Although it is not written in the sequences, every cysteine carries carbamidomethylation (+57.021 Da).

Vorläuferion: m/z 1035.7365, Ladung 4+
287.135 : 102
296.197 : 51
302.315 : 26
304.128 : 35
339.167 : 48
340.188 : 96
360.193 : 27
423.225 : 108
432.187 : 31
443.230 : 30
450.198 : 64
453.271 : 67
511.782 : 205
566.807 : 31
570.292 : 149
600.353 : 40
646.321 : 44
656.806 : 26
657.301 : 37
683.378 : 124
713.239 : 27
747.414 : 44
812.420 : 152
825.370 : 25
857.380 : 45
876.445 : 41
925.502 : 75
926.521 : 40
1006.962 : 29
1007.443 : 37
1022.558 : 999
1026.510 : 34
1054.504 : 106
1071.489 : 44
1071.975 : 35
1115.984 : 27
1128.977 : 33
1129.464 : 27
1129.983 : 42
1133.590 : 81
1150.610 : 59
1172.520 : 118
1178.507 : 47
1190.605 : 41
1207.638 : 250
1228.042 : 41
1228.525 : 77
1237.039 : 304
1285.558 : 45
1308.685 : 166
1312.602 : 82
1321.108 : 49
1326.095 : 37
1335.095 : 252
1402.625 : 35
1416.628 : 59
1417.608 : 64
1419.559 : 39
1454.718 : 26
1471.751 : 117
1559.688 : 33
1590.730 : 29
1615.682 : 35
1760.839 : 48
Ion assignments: y3 +FEK 423.225 | y4 +F 570.292 | y5 +L 683.378 | y6 +E 812.420 | y7 +L 925.502 | y8 +P 1022.558 | y8^2 511.782 | y9 +Q 1150.610 | y10 +G 1207.638 | y11 +T 1308.685 | y12 +Y 1471.751 | b9 1054.504 | b13 1590.730 | b15 +GI 1760.839 | b17^2 +HD 1006.962 | b18^2 +E 1071.489 | b20^2 +SD 1172.520 | b21^2 +E 1237.039 | b22^2 +P 1285.558 | b22^3 857.380 | b23^2 +V 1335.095 | b24^2 +Y 1416.628 | b27^2 +TGQ 1559.688 | y9-NH3 1133.590 | y9-H2O^2 566.807 | y10-NH3 1190.605 | y12-NH3 1454.718 | b3-H2O 296.197 | b21-H2O^2 1228.042 | b21-NH3^2 1228.525 | b23-H2O^2 1326.095 | a9 1026.510 | internal TGQ 287.135 | internal PLE 340.188 | internal PVY 360.193 | internal YTGQ 450.198 | internal PLEL 453.271 | internal PVYTGQ 646.321
Best candidate: ITVNECLSHPYFEGIHDESDEPVYTGQPLELFFEK - high, 99%
PTMs: only the fixed ones | Chemical formula: C188H271N43O61S | Calculated mass: 4138.9146 Da | Mass error: +0.5 ppm | Intensity explained: 81% | Bond coverage: 18 of 34 | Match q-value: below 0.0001 | Neutral mass: 4138.917 Da | Residues whose order the peaks leave open: I1-H9, P10-E13, G14-I15, H16-D17, S19-D20, F33-K35

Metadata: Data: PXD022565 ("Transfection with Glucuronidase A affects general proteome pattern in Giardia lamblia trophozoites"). The sample was obtained from Giardia duodenalis assemblage B. Conditions of this sample: strain: WBC6; material: trophozoites; genotype: wild type (untransfected); medium: modified TYI-S-33. Proteins were digested with trypsin. Measured on Q Exactive HF (HCD).